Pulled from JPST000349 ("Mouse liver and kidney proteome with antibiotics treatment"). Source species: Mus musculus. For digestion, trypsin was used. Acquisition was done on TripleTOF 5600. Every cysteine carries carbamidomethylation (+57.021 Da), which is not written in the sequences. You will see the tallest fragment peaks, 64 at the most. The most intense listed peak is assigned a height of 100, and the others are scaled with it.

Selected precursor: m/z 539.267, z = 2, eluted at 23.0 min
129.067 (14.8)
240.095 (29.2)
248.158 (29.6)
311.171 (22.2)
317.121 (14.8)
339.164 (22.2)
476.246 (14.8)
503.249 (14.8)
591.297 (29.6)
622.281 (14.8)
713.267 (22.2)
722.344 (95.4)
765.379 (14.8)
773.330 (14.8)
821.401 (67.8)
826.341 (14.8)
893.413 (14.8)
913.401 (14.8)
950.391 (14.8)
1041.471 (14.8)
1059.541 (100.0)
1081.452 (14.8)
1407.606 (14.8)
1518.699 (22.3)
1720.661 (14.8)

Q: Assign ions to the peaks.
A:
248.158 → y2 +TK
591.297 → y5 +DEV
722.344 → y6 +M
821.401 → y7 +V
240.095 → b2-NH3
339.164 → b3-NH3
913.401 → b8-H2O

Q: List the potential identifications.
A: QQVMDEVTK
Est. probability: 0.99

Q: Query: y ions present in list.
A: y2, y5, y6 and y7.

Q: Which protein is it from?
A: Mitochondrial calcium uniporter regulator 1 (Mcur1, Q9CXD6), residues 239 to 247.

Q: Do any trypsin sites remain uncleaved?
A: Zero.